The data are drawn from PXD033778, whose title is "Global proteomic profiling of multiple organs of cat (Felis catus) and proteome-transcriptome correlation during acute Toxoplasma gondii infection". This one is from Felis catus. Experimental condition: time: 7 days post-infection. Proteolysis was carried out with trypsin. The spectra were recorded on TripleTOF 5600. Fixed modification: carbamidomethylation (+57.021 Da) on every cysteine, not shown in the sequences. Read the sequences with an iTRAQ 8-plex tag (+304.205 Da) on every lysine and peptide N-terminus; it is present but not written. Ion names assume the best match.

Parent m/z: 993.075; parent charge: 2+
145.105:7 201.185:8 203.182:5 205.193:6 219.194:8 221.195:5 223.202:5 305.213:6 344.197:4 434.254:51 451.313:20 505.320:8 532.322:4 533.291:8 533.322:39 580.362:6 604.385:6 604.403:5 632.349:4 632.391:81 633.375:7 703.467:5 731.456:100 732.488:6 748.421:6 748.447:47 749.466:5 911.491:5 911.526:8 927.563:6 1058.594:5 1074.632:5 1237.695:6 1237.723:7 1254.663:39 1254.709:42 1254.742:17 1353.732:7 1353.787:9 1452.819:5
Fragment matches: 451.313 = y1 +K, 580.362 = y2 +E, 748.447 = y4 +PA, 911.526 = y5 +Y, 1058.594 = y6 +F, 1254.709 = y8 +PV, 1353.787 = y9 +V, 1452.819 = y10 +V, 434.254 = b1 +E, 533.322 = b2 +V, 632.391 = b3 +V, 731.456 = b4 +V, 1074.632 = b7 +PVF, 1237.723 = b8 +Y, 633.375 = y3-H2O, 1237.695 = y8-NH3, 505.320 = a2, 604.403 = a3, 703.467 = a4, 344.197 = int. PVF, 305.213 = intact tag
Plausible peptides:
- EVVVPVFYPAEK - firm, 99%
Molecular formula: C81[13C]14H149N19[15N]2O24
Matched intensity: 75%
Protein: Melanoma cell adhesion molecule (MCAM, A0ABI7YS27)
Residues: 418-429
Protein's organism: Felis catus
Measured neutral mass: 1984.135 Da